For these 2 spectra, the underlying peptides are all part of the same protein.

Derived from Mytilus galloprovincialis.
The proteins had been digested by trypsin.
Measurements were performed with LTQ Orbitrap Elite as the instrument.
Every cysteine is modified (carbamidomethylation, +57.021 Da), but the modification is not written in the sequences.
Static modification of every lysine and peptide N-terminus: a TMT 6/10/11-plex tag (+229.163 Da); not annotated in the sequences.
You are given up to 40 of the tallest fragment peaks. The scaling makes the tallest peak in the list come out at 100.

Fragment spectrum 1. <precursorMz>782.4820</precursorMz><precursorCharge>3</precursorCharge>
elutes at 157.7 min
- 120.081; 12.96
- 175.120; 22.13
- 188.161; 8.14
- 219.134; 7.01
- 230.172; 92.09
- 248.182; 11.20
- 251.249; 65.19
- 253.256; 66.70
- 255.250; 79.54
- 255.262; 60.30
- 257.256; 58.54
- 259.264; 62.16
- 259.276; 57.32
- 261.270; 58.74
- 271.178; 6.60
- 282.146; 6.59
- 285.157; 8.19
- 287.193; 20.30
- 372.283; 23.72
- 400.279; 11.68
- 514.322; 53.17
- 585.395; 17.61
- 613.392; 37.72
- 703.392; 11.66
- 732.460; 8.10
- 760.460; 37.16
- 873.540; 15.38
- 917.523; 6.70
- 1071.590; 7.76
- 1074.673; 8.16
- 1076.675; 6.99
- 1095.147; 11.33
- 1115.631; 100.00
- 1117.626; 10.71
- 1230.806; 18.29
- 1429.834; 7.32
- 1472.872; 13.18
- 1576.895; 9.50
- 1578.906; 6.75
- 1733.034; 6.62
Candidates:
1) GINVFIKPTTIGNIMIR, probability 99%
Matched peaks:
- 120.081; 12.96 (immonium F)
- 175.120; 22.13 (y1)
- 188.161; 8.14 (?)
- 219.134; 7.01 (?)
- 230.172; 92.09 (whole tag)
- 248.182; 11.20 (?)
- 251.249; 65.19 (?)
- 253.256; 66.70 (?)
- 255.250; 79.54 (?)
- 255.262; 60.30 (?)
- 257.256; 58.54 (?)
- 259.264; 62.16 (?)
- 259.276; 57.32 (?)
- 261.270; 58.74 (?)
- 271.178; 6.60 (y2-NH3)
- 282.146; 6.59 (?)
- 285.157; 8.19 (internal-IGN)
- 287.193; 20.30 (b1)
- 372.283; 23.72 (a2)
- 400.279; 11.68 (b2)
- 514.322; 53.17 (b3)
- 585.395; 17.61 (a4)
- 613.392; 37.72 (b4)
- 703.392; 11.66 (y6)
- 732.460; 8.10 (a5)
- 760.460; 37.16 (b5)
- 873.540; 15.38 (b6)
- 917.523; 6.70 (y8)
- 1071.590; 7.76 (?)
- 1074.673; 8.16 (?)
- 1076.675; 6.99 (?)
- 1095.147; 11.33 (?)
- 1115.631; 100.00 (y10)
- 1117.626; 10.71 (?)
- 1230.806; 18.29 (b7)
- 1429.834; 7.32 (?)
- 1472.872; 13.18 (?)
- 1576.895; 9.50 (?)
- 1578.906; 6.75 (?)
- 1733.034; 6.62 (y13)

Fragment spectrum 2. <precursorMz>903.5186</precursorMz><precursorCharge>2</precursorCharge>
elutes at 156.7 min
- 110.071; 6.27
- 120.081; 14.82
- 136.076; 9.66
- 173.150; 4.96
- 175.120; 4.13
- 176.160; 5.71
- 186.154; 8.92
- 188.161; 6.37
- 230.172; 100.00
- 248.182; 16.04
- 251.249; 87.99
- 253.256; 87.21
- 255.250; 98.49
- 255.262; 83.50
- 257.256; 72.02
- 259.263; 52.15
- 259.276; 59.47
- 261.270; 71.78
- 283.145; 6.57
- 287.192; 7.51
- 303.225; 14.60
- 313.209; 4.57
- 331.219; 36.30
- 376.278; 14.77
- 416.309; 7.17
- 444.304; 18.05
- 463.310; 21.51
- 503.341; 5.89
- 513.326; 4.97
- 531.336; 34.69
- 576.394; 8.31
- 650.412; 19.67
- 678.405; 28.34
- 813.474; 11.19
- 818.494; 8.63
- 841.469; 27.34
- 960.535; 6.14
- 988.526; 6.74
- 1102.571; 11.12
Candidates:
1) TLSFYFNQLSK, probability 99%
Matched peaks:
- 110.071; 6.27 (?)
- 120.081; 14.82 (immonium F)
- 136.076; 9.66 (immonium Y)
- 173.150; 4.96 (?)
- 175.120; 4.13 (?)
- 176.160; 5.71 (?)
- 186.154; 8.92 (?)
- 188.161; 6.37 (?)
- 230.172; 100.00 (whole tag)
- 248.182; 16.04 (?)
- 251.249; 87.99 (?)
- 253.256; 87.21 (?)
- 255.250; 98.49 (?)
- 255.262; 83.50 (?)
- 257.256; 72.02 (?)
- 259.263; 52.15 (?)
- 259.276; 59.47 (?)
- 261.270; 71.78 (?)
- 283.145; 6.57 (?)
- 287.192; 7.51 (?)
- 303.225; 14.60 (a1)
- 313.209; 4.57 (?)
- 331.219; 36.30 (b1)
- 376.278; 14.77 (y1)
- 416.309; 7.17 (a2)
- 444.304; 18.05 (b2)
- 463.310; 21.51 (y2)
- 503.341; 5.89 (a3)
- 513.326; 4.97 (b3-H2O)
- 531.336; 34.69 (b3)
- 576.394; 8.31 (y3)
- 650.412; 19.67 (a4)
- 678.405; 28.34 (b4)
- 813.474; 11.19 (a5)
- 818.494; 8.63 (y5)
- 841.469; 27.34 (b5)
- 960.535; 6.14 (?)
- 988.526; 6.74 (?)
- 1102.571; 11.12 (?)

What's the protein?
CD109 antigen (MGAL_10B063223, A0A8B6BTN2).

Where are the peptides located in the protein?
GINVFIKPTTIGNIMIR (377-393), TLSFYFNQLSK (913-923).

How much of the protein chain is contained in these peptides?
They cover 3% of the protein, 28 of its 995 residues.